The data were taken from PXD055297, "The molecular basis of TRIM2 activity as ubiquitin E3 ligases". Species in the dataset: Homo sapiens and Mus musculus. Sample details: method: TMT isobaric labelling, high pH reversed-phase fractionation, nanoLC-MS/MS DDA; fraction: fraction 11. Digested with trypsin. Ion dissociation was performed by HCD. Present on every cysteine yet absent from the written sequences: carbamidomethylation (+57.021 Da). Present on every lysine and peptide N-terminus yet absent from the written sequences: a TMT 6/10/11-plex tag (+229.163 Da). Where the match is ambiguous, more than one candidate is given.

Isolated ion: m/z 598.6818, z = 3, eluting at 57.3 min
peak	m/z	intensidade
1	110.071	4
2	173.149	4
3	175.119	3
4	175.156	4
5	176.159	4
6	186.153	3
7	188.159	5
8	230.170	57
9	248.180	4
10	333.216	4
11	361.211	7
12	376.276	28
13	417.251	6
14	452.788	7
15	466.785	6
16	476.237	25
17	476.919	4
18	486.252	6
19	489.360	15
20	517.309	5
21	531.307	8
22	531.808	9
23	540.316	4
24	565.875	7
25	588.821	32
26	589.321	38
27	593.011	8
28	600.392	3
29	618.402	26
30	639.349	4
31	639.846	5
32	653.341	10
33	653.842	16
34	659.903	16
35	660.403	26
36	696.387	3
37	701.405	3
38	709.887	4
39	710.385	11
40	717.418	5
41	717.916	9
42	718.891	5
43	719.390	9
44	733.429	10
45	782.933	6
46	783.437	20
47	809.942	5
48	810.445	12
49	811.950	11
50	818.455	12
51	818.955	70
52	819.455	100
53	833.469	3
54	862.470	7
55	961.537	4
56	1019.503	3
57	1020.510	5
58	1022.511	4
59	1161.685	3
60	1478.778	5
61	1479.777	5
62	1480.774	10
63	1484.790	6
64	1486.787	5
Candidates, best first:
1. MDKVEDELK (99%)
Mods: only the fixed ones | Elemental formula: C70[13C]12H139N14[15N]3O24S | Explained intensity: 47% | Cleavages seen: 8 of 8 | Precursor neutral mass: 1793.024 Da
Peak identities: {"y1": 376.28, "y2": 489.36, "y3": 618.40, "y4": 733.43, "y5": 862.47, "y6": 961.54, "y7²⁺": 659.90, "y8²⁺": 717.42, "b1": 361.21, "b2": 476.24, "b3²⁺": 417.25, "b4²⁺": 466.79, "b5²⁺": 531.31, "b6²⁺": 588.82, "b7²⁺": 653.34, "b8²⁺": 709.89, "y3-H2O": 600.39, "a1": 333.22, "precursor-NH3³⁺": 593.01, "int. DKVE": 701.41, "whole tag": 230.17, "b5²⁺ 13C": 531.81, "b6²⁺ 13C": 589.32, "y7²⁺ 13C": 660.40}